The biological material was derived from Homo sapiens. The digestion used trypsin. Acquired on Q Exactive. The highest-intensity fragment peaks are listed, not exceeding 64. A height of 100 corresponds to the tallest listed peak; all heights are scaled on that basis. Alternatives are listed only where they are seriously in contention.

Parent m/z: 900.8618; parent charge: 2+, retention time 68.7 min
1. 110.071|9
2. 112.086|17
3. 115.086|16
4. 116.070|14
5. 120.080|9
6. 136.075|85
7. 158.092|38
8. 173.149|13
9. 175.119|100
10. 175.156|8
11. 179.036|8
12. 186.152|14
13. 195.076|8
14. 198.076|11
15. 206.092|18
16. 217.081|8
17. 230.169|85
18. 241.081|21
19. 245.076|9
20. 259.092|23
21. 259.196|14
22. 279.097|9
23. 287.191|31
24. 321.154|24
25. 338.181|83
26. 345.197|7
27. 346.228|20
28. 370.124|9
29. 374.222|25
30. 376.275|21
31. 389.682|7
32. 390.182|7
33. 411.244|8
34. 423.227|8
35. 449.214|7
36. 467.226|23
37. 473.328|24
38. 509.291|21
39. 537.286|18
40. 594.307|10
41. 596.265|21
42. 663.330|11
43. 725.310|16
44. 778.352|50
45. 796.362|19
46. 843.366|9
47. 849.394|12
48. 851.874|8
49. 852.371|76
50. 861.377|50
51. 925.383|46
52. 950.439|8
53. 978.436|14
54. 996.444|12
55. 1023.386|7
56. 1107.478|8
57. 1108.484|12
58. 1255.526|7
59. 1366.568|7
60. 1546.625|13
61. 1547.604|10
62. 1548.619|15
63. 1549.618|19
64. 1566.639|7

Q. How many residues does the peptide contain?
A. 13 amino acid residues.

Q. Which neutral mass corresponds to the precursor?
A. It is 1799.709 Da, since (m/z − 1.00728) × 2 gives that value.

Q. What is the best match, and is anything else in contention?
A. (tmt)-GSYGS(ph)DAEEEEYR
Estimated confidence: firm, 99%

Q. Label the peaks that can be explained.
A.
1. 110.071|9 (unknown)
2. 112.086|17 (imm. R-NH3)
3. 115.086|16 (unknown)
4. 116.070|14 (unknown)
5. 120.080|9 (unknown)
6. 136.075|85 (imm. Y)
7. 158.092|38 (y1-NH3)
8. 173.149|13 (unknown)
9. 175.119|100 (y1)
10. 175.156|8 (unknown)
11. 179.036|8 (unknown)
12. 186.152|14 (unknown)
13. 195.076|8 (unknown)
14. 198.076|11 (unknown)
15. 206.092|18 (unknown)
16. 217.081|8 (unknown)
17. 230.169|85 (intact tag)
18. 241.081|21 (int. EE-H2O)
19. 245.076|9 (unknown)
20. 259.092|23 (int. EE)
21. 259.196|14 (a1)
22. 279.097|9 (unknown)
23. 287.191|31 (b1)
24. 321.154|24 (y2-NH3)
25. 338.181|83 (y2)
26. 345.197|7 (unknown)
27. 346.228|20 (a2)
28. 370.124|9 (unknown)
29. 374.222|25 (b2)
30. 376.275|21 (unknown)
31. 389.682|7 (unknown)
32. 390.182|7 (unknown)
33. 411.244|8 (unknown)
34. 423.227|8 (unknown)
35. 449.214|7 (y3-H2O)
36. 467.226|23 (y3)
37. 473.328|24 (unknown)
38. 509.291|21 (a3)
39. 537.286|18 (b3)
40. 594.307|10 (b4)
41. 596.265|21 (y4)
42. 663.330|11 (b5-H3PO4)
43. 725.310|16 (y5)
44. 778.352|50 (b6-H3PO4)
45. 796.362|19 (unknown)
46. 843.366|9 (unknown)
47. 849.394|12 (b7-H3PO4)
48. 851.874|8 (parent-H3PO4^2)
49. 852.371|76 (unknown)
50. 861.377|50 (unknown)
51. 925.383|46 (y7)
52. 950.439|8 (unknown)
53. 978.436|14 (b8-H3PO4)
54. 996.444|12 (unknown)
55. 1023.386|7 (y8-NH3)
56. 1107.478|8 (b9-H3PO4)
57. 1108.484|12 (unknown)
58. 1255.526|7 (unknown)
59. 1366.568|7 (unknown)
60. 1546.625|13 (unknown)
61. 1547.604|10 (unknown)
62. 1548.619|15 (unknown)
63. 1549.618|19 (unknown)
64. 1566.639|7 (unknown)

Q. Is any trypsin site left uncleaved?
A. Zero.

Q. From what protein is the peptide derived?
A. Tight junction protein 2 (TJP2, Q9UDY2), residues 1155 to 1167.

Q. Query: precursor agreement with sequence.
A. theoretical_mz=900.8618; error=0.0 ppm.